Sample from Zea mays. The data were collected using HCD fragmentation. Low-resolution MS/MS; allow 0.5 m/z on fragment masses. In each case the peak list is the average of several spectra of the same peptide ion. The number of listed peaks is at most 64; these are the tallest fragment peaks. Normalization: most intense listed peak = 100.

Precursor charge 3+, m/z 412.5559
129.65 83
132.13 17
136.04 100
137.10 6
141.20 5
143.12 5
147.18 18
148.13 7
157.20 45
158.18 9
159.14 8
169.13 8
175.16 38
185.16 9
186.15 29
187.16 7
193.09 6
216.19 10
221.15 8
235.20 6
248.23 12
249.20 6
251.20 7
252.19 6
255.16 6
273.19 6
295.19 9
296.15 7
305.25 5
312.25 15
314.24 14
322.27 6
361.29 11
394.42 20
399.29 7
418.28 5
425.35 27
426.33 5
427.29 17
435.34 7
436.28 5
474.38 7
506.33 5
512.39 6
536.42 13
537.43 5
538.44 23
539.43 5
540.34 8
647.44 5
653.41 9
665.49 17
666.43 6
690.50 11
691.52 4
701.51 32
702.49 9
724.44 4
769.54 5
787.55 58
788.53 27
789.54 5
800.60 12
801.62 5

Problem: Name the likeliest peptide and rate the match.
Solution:
#1 YGSQVYIIHR (0.99)

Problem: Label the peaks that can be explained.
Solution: 136.04: imm(Y), 157.20: y1-H2O, 175.16: y1, 193.09: a2, 221.15: b2, 295.19: y2-NH3, 312.25: y2, 418.28: b4-H2O, 425.35: y3, 426.33: y3 isotope, 538.44: y4, 539.43: y4 isotope, 701.51: y5, 702.49: y5 isotope, 800.60: y6, 801.62: y6 isotope

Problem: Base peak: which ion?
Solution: m/z 136.04 is due to imm(Y), that is, the immonium ion of tyrosine.

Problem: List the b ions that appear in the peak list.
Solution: b2.